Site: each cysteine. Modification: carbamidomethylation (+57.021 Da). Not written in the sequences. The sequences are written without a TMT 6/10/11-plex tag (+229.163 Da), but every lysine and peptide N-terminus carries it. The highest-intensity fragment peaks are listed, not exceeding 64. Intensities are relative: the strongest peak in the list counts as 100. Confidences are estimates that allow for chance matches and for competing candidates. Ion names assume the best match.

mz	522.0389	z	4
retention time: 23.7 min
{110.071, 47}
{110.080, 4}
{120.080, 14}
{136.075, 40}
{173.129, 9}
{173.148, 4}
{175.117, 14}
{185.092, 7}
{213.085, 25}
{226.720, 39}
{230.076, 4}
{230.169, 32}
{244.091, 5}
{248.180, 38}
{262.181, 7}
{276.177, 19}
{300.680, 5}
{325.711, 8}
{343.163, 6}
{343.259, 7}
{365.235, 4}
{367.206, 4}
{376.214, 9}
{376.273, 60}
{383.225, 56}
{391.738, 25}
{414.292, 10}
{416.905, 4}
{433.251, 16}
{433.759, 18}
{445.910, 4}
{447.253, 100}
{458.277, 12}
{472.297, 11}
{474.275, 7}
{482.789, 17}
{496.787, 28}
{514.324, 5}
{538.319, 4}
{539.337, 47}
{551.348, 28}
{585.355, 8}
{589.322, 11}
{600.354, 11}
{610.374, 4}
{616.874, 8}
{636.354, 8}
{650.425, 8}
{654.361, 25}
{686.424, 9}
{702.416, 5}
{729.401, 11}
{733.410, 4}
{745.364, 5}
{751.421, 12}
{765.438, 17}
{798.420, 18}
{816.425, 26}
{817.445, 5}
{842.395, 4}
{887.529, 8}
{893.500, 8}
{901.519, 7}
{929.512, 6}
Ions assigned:
- y1 +K, 376.27
- y2 +Y, 539.34
- y3 +D, 654.36
- y4 +P, 751.42
- y4++, 376.21
- b1 +L, 343.26
- b2 +A, 414.29
- b3 +H, 551.35
- b3++, 276.18
- b4 +V, 650.43
- b4++, 325.71
- b5 +D, 765.44
- b5++, 383.23
- b6 +Q, 893.50
- b6++, 447.25
- b7++ +V, 496.79
- y3-H2O, 636.35
- y4-H2O, 733.41
- y4-H2O++, 367.21
- internal DP-CO, 185.09
- internal DP, 213.09
- internal ND, 230.08
- internal DQ, 244.09
- internal VDQ, 343.16
- imm(H), 110.07
- imm(Y), 136.08
- intact tag, 230.17
Matches:
  LAHVDQVINDPDYK [almost certain]
Precursor mass error: -2.1 ppm | Matched intensity: 61% | Backbone bonds with an ion: 11 of 13 | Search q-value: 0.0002

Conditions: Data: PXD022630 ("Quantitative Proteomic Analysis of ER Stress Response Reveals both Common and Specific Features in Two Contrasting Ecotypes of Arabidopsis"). The sample was prepared from Arabidopsis thaliana. The sample: material: whole seedlings. The proteins underwent trypsin digestion. Spectra were recorded on Q Exactive using HCD fragmentation.